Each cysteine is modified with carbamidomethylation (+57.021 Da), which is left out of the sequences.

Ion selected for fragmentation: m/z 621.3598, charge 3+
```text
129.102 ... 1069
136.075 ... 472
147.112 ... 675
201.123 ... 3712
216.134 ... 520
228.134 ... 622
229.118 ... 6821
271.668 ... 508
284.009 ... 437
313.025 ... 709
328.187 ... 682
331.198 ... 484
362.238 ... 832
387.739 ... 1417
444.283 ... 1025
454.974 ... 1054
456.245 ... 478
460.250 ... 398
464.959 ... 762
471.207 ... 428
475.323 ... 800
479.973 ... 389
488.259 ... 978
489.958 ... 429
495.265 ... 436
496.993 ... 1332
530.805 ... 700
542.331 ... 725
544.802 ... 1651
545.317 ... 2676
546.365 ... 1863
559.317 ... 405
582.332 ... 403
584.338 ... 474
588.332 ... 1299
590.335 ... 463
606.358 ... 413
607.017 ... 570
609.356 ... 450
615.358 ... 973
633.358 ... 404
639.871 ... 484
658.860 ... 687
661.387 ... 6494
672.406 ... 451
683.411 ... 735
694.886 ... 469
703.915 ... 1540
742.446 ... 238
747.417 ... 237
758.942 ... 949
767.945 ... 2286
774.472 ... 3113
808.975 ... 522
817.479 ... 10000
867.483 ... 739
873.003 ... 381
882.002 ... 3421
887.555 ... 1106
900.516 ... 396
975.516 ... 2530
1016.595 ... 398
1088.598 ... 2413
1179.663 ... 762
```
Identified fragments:
  147.11 y1 +K
  362.24 y3 +SK
  475.32 y4 +L
  546.37 y5 +A
  661.39 y6 +D
  331.20 y6++
  774.47 y7 +I
  387.74 y7++
  887.56 y8 +L
  444.28 y8++
  1016.60 y9 +E
  1179.66 y10 +Y
  590.34 y10++
  639.87 y11++ +V
  703.92 y12++ +K
  767.95 y13++ +Q
  817.48 y14++ +V
  882.00 y15++ +E
  588.33 y15+++
  229.12 b2 +VE
  328.19 b3 +V
  456.25 b4 +Q
  584.34 b5 +K
  683.41 b6 +V
  975.52 b8 +YE
  488.26 b8++
  1088.60 b9 +L
  544.80 b9++
  658.86 b11++ +ID
  129.10 y1-H2O
  758.94 y13-H2O++
  873.00 y15-H2O++
  201.12 a2
  615.36 precursor-H2O+++
  216.13 int(SK)
  228.13 int(VQ)
  136.08 imm. Y
Peptide call: VEVQKVYELIDALSKK (confidence 0.99)
Mods: none | Mass error: +0.8 ppm | Bond coverage: 14 of 15 | Residues the ladder does not order: S14-K15

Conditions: The sample was prepared from Homo sapiens. Digestion was done with trypsin. Note that fragmentation was by HCD.